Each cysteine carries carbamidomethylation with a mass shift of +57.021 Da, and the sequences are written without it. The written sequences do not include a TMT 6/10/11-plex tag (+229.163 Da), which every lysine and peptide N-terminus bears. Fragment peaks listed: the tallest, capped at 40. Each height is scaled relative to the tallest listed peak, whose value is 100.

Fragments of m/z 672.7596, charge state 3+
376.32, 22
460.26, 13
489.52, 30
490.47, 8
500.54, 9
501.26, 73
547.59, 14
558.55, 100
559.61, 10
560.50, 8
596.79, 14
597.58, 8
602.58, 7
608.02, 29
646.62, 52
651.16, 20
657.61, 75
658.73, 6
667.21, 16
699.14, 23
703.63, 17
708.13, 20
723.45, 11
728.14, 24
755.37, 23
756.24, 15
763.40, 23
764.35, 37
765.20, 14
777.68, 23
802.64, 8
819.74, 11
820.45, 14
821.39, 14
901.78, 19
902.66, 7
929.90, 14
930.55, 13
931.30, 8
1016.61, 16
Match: ANKLDDVVTIIK
Estimated confidence: near certain, 99%
Mods: only the fixed ones | Chemical formula: C83[13C]12H165N18[15N]3O25 | Theoretical neutral mass: 2015.2599 Da | Precursor error: -1.5 ppm | Explained intensity: 58% | Bonds covered: 7 of 11 | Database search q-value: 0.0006 | Protein match: type I protein arginine methyltransferase (PRMT1, A0A671YFH5) | Location: 116-127 | Species: Sparus aurata | Precursor neutral mass: 2015.257 Da
Peak identities: 376.32 y1 | 489.52 y2 | 490.47 y2 isotope | 501.26 b5++ | 558.55 b6++ | 602.58 y3 | 608.02 b7++ | 657.61 b8++ | 667.21 parent-H2O+++ | 699.14 b9-H2O++ | 703.63 y4 | 708.13 b9++ | 764.35 b10++ | 802.64 y5 | 821.39 b11++ | 901.78 y6 | 902.66 y6 isotope

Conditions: This one is from Sparus aurata. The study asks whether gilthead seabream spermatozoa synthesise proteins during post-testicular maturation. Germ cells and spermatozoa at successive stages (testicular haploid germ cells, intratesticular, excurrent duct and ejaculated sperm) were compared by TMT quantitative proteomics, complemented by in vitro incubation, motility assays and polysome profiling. Peptides were generated by digestion with trypsin. Ions fragmented via CID. Low-resolution MS/MS; allow 0.5 m/z on fragment masses.